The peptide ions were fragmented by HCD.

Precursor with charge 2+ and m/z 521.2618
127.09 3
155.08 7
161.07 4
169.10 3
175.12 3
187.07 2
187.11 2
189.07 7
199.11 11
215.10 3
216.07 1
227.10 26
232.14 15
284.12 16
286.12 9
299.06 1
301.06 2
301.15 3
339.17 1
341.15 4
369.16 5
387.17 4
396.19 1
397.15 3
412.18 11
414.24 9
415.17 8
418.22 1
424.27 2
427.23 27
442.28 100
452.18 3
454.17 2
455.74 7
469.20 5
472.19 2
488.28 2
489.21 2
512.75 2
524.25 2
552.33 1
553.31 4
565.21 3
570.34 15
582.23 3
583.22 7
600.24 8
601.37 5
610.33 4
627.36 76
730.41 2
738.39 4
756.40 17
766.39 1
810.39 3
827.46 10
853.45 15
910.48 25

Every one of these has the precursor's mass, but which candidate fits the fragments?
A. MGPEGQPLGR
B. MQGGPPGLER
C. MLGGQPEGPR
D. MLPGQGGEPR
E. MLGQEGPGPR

Chosen: A (MGPEGQPLGR). How many b and y ions does each candidate match? 15 for A, 3 for B, 3 for C, 3 for D and 3 for E.

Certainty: 0.99
Peak labels: 127.09 [internal-GP-CO], 155.08 [internal-GP], 161.07 [a2], 175.12 [y1], 187.07 [internal-EG], 189.07 [b2], 199.11 [internal-PE-CO], 227.10 [internal-PE], 232.14 [y2], 284.12 [internal-GPE], 286.12 [b3], 341.15 [internal-GPEG], 387.17 [a4], 397.15 [b4-H2O], 412.18 [internal-PEGQ], 415.17 [b4], 418.22 [y8-H2O²⁺], 424.27 [y4-H2O], 427.23 [y8²⁺], 442.28 [y4], 454.17 [b5-H2O], 455.74 [y9²⁺], 472.19 [b5], 512.75 [parent-NH3²⁺], 553.31 [y5-NH3], 570.34 [y5], 582.23 [b6-H2O], 583.22 [b6-NH3], 600.24 [b6], 610.33 [y6-NH3], 627.36 [y6], 738.39 [y7-H2O], 756.40 [y7], 853.45 [y8], 910.48 [y9]